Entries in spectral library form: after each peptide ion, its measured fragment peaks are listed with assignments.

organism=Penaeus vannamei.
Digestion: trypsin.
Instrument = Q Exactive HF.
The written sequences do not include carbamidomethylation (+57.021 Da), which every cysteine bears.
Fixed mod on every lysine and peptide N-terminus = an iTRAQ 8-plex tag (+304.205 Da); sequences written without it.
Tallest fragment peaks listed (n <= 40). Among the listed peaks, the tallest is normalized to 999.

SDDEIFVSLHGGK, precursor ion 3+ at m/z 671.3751
	110.072 / 545 <imm H>
	133.043 / 266
	133.061 / 298
	136.076 / 231
	139.087 / 195
	141.093 / 224
	145.100 / 161
	147.110 / 216
	149.117 / 191
	185.165 / 947
	201.183 / 277
	203.184 / 378
	205.190 / 308
	213.160 / 440
	217.082 / 153
	219.192 / 277
	221.193 / 450
	223.200 / 314
	276.064 / 271
	282.181 / 222 <VSL-H2O internal>
	300.190 / 184 <VSL internal>
	305.206 / 273
	323.216 / 170
	351.712 / 403 <y(4)++>
	451.312 / 999 <y(1)>
	565.357 / 461 <y(3)>
	566.341 / 600
	567.298 / 255
	572.270 / 143
	653.371 / 593
	702.418 / 243 <y(4)>
	751.338 / 283 <b(4)>
	813.404 / 325
	839.419 / 221
	854.438 / 176
	864.424 / 364 <b(5)>
	871.454 / 223
	928.429 / 715
	1011.493 / 227 <b(6)>
	1027.500 / 199
Confidence: 90%

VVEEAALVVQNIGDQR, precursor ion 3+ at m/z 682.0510
	126.055 / 85
	139.086 / 54
	156.102 / 120
	157.097 / 908
	158.081 / 131
	160.088 / 57
	175.120 / 75 <y(1)>
	183.077 / 128
	201.087 / 152
	209.060 / 212
	239.103 / 999
	253.079 / 218
	257.113 / 203
	282.145 / 63
	295.176 / 72
	296.159 / 77
	303.177 / 396 <y(2)>
	305.211 / 51 <cleaved tag>
	313.187 / 811
	381.220 / 78
	404.279 / 133 <b(1)>
	408.155 / 95
	416.738 / 164
	451.312 / 56
	452.258 / 110
	475.224 / 101 <y(4)>
	490.160 / 161
	503.346 / 67 <b(2)>
	588.305 / 60 <y(5)>
	632.391 / 69 <b(3)>
	702.353 / 165 <y(6)>
	761.434 / 156 <b(4)>
	813.388 / 58 <y(7)-NH3>
	830.410 / 153 <y(7)>
	832.471 / 189 <b(5)>
	903.507 / 422 <b(6)>
	929.479 / 195 <y(8)>
	949.507 / 80
	1016.587 / 178 <b(7)>
	1028.552 / 82 <y(9)>
Confidence: 99%

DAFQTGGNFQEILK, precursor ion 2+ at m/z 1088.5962
	110.071 / 694
	136.076 / 186
	139.086 / 176
	141.093 / 365
	143.099 / 263
	143.110 / 153
	145.099 / 432
	147.110 / 355
	159.104 / 169
	163.111 / 197
	175.119 / 210
	201.182 / 999
	203.183 / 573
	205.190 / 255
	212.102 / 158
	219.192 / 719
	221.194 / 443
	223.201 / 213
	253.079 / 213
	305.208 / 367
	323.217 / 255
	376.241 / 193
	419.249 / 458
	420.237 / 933 <b(1)>
	451.314 / 966 <y(1)>
	468.274 / 172
	491.275 / 346 <b(2)>
	532.334 / 285
	564.401 / 302 <y(2)>
	595.366 / 205
	604.354 / 330
	610.348 / 162 <a(3)>
	631.420 / 187
	638.346 / 265 <b(3)>
	760.448 / 197
	766.402 / 358 <b(4)>
	931.519 / 163
	1242.628 / 167 <b(9)>
	1472.810 / 159
	1481.261 / 152
Confidence: 99%